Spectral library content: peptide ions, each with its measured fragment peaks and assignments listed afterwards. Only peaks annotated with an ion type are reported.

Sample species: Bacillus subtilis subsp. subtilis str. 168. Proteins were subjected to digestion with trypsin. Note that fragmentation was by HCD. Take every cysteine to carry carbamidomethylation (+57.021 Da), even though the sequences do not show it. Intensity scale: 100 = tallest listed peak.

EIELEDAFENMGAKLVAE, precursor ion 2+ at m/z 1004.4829
102.055  42 [a_1], 120.081  27 [Imm-F]
129.066  14 [int. GA], 130.049  13 [y_1-H2O]
143.118  11 [int. VA-CO], 148.060  24 [y_1]
171.112  6 [int. VA], 185.164  5 [int. LV-CO]
187.071  4 [int. DA], 200.139  15 [int. AK]
213.159  5 [int. LV], 215.138  100 [a_2]
219.096  17 [y_2], 225.123  49 [b_2-H2O]
243.133  73 [b_2], 245.076  6 [int. ED]
316.113  13 [int. EDA], 354.166  48 [b_3-H2O]
358.159  13 [int. LED], 370.243  5 [int. GAKL]
372.176  50 [b_3], 374.149  6 [int. NMGA]
467.246  10 [b_4-H2O], 485.258  10 [b_4]
559.344  17 [y_5], 687.402  11 [y_7]
782.351  5 [b_7-H2O], 818.431  5 [y_8]
932.494  10 [y_9], 1061.521  15 [y_10]
1394.646  15 [y_13], 1523.695  6 [y_14]
1524.705  6 [y_14 isotope]
Reliability: very high

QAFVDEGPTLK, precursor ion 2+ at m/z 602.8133
101.071  8 [a_1], 120.080  100 [Imm-F]
127.086  9 [int. GP-CO], 129.102  10 [y_1-H2O]
130.086  10 [y_1-NH3], 147.112  15 [y_1]
155.081  29 [int. GP], 172.107  29 [a_2]
182.092  33 [b_2-H2O], 183.076  7 [b_2-NH3]
200.102  21 [b_2], 215.102  3 [int. VD]
219.148  18 [int. FV-CO], 238.117  7 [int. GPT-H2O]
242.185  6 [y_2-H2O], 247.142  2 [int. FV]
256.127  9 [int. GPT], 260.196  13 [y_2]
302.098  3 [int. DEG], 329.159  11 [b_3-H2O]
330.142  12 [b_3-NH3], 347.168  13 [b_3]
361.243  5 [y_3], 362.170  5 [int. FVD]
428.228  6 [b_4-H2O], 429.215  2 [b_4-NH3]
440.283  3 [y_4-H2O], 458.295  18 [y_4]
497.303  3 [y_5-H2O], 515.316  42 [y_5]
543.257  16 [b_5-H2O], 593.805  14 [prec-H2O++]
626.348  12 [y_6-H2O], 644.359  32 [y_6]
672.291  7 [b_6-H2O], 729.316  13 [b_7-H2O]
741.370  8 [y_7-H2O], 742.364  5 [y_7-NH3]
759.384  68 [y_7], 840.439  2 [y_8-H2O]
858.453  31 [y_8], 927.418  6 [b_9-H2O]
1005.520  31 [y_9], 1076.550  7 [y_10]
Reliability: very high

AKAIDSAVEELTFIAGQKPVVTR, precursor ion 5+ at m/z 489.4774
101.071  12 [Imm-Q], 102.055  15 [Imm-E]
120.080  93 [Imm-F], 129.065  6 [int. AG]
157.133  8 [int. AI-CO], 169.132  5 [int. PV-CO]
175.118  14 [y_1], 185.127  6 [int. AI]
186.086  6 [int. GQ], 197.128  13 [int. PV]
200.138  8 [b_2], 201.122  9 [int. VT]
215.138  9 [int. LT], 221.127  6 [int. TF-CO]
229.116  9 [int. ID], 242.149  6 [int. IAG]
249.122  7 [int. TF], 257.123  5 [int. AGQ]
259.092  10 [int. EE], 358.158  8 [int. VEE]
375.234  8 [y_3], 442.766  12 [y_8++]
478.286  43 [y_9++], 499.284  6 [b_5]
534.830  11 [y_10++], 568.306  6 [b_6-H2O]
571.353  100 [y_5], 586.318  6 [b_6]
608.358  6 [y_11++], 657.352  21 [b_7]
658.883  6 [y_12++], 699.448  19 [y_6]
756.412  5 [b_8], 884.524  17 [y_8]
955.565  19 [y_9], 1014.501  7 [b_10]
Reliability: very high

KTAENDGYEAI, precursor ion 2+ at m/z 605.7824
102.055  51 [Imm-E], 132.102  85 [y_1]
136.075  100 [Imm-Y], 203.138  51 [y_2]
212.138  12 [b_2-H2O], 659.298  14 [b_6]
716.323  39 [b_7], 851.387  10 [a_8]
862.363  11 [b_8-NH3], 879.381  44 [b_8]
1008.415  35 [b_9], 1079.463  9 [b_10]
Reliability: very high